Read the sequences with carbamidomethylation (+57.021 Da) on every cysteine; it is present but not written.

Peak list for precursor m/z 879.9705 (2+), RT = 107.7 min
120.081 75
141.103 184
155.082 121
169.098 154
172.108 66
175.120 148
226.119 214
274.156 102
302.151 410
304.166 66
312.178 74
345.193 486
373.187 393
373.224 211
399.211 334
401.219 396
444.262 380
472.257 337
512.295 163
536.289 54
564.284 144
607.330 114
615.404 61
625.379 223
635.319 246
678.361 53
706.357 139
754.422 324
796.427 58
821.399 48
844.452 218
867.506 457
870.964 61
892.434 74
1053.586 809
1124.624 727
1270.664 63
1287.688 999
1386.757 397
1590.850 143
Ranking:
- APGFVYAWLELISHR	almost certain
Calculated monoisotopic mass: 1757.9253 Da | Precursor mass error: +0.6 ppm | Intensity explained: 93% | Source protein: CCR4-NOT transcription complex subunit 1 (CNOT1, A5YKK6) | Organism: Homo sapiens | Neutral mass: 1757.926 Da
Annotated peaks: 1287.688 (y10) | 1053.586 (y8) | 1124.624 (y9) | 345.193 (a4) | 867.506 (y7) | 302.151 (internal PGF) | 1386.757 (y11) | 401.219 (internal PGFV) | 373.187 (b4) | 444.262 (a5) | 472.257 (b5) | 399.211 (y3) | 754.422 (y6) | 635.319 (b6) | 625.379 (y5) | 844.452 (y14 2+) | 226.119 (b3) | 141.103 (a2) | 512.295 (y4) | 169.098 (b2) | 175.120 (y1) | 564.284 (internal PGFVY) | 1590.850 (y13) | 706.357 (b7) | 155.082 (internal PG) | 120.081 (imm F) | 892.434 (b8) | 312.178 (y2) | 304.166 (internal GFV) | 1270.664 (y10-NH3) | 870.964 (precursor-H2O 2+) | 678.361 (a7)

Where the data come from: Taxonomy: Homo sapiens. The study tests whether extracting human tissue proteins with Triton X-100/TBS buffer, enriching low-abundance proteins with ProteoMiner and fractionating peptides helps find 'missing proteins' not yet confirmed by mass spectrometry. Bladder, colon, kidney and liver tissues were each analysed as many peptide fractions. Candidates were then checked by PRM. Conditions of this sample: material: bladder tissue; method: LC-MS/MS, Q Exactive HF. Proteins were subjected to digestion with trypsin. For these spectra the fragmentation method was HCD.